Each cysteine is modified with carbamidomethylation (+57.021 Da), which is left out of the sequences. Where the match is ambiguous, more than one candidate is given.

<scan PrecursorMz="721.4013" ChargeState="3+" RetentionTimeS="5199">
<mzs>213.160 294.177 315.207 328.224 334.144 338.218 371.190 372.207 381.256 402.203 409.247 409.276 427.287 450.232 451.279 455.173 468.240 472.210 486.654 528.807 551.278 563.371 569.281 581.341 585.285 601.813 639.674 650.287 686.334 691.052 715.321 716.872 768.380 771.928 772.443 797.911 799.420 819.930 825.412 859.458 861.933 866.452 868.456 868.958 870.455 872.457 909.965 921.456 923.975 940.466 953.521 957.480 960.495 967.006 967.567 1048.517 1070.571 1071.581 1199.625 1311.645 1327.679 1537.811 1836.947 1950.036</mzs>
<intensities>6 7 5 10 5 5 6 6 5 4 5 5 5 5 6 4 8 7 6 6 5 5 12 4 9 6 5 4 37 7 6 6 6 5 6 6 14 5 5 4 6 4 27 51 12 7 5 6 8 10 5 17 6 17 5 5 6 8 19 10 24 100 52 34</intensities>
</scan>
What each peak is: 472.210 is y3 +CHR | 585.285 is y4 +I | 686.334 is y5 +T | 799.420 is y6 +L | 870.455 is y7 +A | 957.480 is y8 +S | 1070.571 is y9 +L | 1199.625 is y10 +E | 1327.679 is y11 +Q | 1537.811 is y13 +PI | 819.930 is y14++ +T | 868.456 is y15++ +P | 1836.947 is y16 +T | 1950.036 is y17 +L | 213.160 is b2 +VI | 427.287 is b4 +LT | 455.173 is y3-NH3 | 940.466 is y8-NH3 | 859.458 is y15-H2O++ | 909.965 is y16-H2O++ | 967.006 is y17-NH3++ | 409.276 is b4-H2O | 328.224 is int(ILT) | 371.190 is int(IQE) | 468.240 is int(PIQE) | 868.958 is y15++ M+1
First choice: VILTPTPIQELSALTICHR [99%]
Formula: C96H164N26O28S; Monoisotopic mass: 2161.1929 Da; Precursor error: -5.0 ppm; Explained intensity: 69%; Backbone bonds with an ion: 14 of 18; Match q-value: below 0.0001; Protein: Pentraxin family member (LOC116049452, A0A8C9XYR8); Location: 36-54; Observed mass: 2161.182 Da; Order not shown by the fragments: V1-I2, P7-I8, C17-R19

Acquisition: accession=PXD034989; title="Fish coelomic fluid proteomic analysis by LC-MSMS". Enzyme: trypsin. Instrument = timsTOF Pro.